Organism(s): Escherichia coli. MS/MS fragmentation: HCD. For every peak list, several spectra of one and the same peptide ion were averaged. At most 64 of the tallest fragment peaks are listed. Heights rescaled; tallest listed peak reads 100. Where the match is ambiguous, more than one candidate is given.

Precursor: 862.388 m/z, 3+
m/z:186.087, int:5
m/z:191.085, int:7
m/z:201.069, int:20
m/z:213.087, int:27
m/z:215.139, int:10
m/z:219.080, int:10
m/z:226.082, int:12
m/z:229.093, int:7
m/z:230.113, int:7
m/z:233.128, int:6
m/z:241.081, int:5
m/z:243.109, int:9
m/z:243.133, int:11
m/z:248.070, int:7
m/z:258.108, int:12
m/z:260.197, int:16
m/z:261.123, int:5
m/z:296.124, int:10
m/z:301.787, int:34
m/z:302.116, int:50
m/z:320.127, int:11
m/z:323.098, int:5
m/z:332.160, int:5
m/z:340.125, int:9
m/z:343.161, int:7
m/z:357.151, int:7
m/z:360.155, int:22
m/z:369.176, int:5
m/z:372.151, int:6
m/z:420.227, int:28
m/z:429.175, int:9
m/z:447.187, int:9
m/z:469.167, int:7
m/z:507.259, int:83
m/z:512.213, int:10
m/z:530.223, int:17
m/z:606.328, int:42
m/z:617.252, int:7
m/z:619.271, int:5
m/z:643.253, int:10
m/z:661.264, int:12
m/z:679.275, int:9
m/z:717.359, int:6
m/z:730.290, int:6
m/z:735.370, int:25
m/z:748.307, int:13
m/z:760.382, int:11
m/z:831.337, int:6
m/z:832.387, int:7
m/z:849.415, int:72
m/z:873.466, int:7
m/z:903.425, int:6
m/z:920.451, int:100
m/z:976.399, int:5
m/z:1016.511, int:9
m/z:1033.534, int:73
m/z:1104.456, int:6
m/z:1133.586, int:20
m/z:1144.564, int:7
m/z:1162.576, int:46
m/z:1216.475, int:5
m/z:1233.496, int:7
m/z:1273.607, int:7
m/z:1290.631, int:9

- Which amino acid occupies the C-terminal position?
  K, lysine.

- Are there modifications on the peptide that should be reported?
  Yes. Reportable: carbamidomethylation on C21.

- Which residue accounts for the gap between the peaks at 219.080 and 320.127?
  The residue matching the gap of 101.047 is threonine (T), residue mass 101.048.

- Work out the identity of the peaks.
  260.197,y2
420.227,y3
507.259,y4
606.328,y5
735.370,y6
849.415,y7
920.451,y8
1033.534,y9
1162.576,y10
1290.631,y11
219.080,b2
320.127,b3
679.275,b6
717.359,y6-H2O
832.387,y7-NH3
903.425,y8-NH3
1016.511,y9-NH3
1144.564,y10-H2O
1273.607,y11-NH3
201.069,b2-H2O
302.116,b3-H2O
661.264,b6-H2O
191.085,a2
186.087,int(AN)
213.087,int(PD)
215.139,int(EL-CO)
229.093,int(NN)
230.113,int(QE-CO)
243.109,int(NQ)
243.133,int(EL)
248.070,int(SC(cam))
258.108,int(QE)
343.161,int(NEV)
357.151,int(NNQ)
360.155,int(PDF)
372.151,int(NQE)
429.175,int(AENN)
447.187,int(PDFS)
619.271,int(PDFSTA)

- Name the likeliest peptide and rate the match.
  MSTPDFSTAENNQELANEVSC(cam)LK
Reliability: 99%
Also possible: nothing close

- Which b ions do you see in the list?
  b2, b3 and b6.

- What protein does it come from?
  Uncharacterized protein YecF (yecF, P0AD07), residues 1 to 23.

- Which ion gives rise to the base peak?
  You are looking at y8 at m/z 920.451, which corresponds to the last 8 residues (ANEVSCLK), charge 1+.